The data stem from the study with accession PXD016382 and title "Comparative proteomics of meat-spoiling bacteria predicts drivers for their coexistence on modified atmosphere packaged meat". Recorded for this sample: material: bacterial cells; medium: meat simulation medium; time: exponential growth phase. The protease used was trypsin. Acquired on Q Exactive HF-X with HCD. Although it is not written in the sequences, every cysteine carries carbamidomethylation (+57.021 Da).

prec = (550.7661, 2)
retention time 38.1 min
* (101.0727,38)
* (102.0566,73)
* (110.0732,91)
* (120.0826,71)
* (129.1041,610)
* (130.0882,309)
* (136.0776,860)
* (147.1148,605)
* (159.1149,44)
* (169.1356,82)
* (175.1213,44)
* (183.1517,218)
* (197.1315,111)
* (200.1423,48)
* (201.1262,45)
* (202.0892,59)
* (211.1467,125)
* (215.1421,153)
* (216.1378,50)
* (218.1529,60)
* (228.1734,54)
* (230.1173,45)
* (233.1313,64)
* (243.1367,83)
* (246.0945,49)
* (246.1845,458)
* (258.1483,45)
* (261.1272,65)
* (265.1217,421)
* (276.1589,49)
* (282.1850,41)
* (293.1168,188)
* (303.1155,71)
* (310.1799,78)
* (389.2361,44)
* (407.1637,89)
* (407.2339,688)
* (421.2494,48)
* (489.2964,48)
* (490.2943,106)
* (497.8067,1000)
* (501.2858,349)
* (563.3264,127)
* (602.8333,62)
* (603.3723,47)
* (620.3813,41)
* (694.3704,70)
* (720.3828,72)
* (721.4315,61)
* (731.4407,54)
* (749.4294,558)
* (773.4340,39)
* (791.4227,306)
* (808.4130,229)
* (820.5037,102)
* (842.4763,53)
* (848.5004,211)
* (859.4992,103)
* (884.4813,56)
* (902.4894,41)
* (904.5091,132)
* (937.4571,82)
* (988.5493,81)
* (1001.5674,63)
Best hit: YENMGVPYK, firm
Modified residues: none; Formula: C50H73N11O15S; Precursor mass error: +15.3 ppm; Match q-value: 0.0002; From protein: Acyl-CoA dehydratase activase-related protein (RAK27_08975, A0AAW9JT65); Protein positions: 1271-1279; Taxon: Carnobacterium maltaromaticum; Observed mass: 1099.518 Da; Order taken from the database: G5-V6
Assignments: immonium Y 136.0776, y3 407.2339, y1-H2O 129.1041, y1 147.1148, a2 265.1217, y1-NH3 130.0882, y7 808.4130, b2 293.1168, y5 563.3264, b3 407.1637, y8 937.4571, y2 310.1799, immonium E 102.0566, internal NMG 303.1155, y6 694.3704
Probably co-isolated: VPIATETIEK (2+, m/z 550.82): b2 197.1315, y2 276.1589, y4 490.2943, y6 720.3828, y7 791.4227, y8 904.5091, y9 1001.5674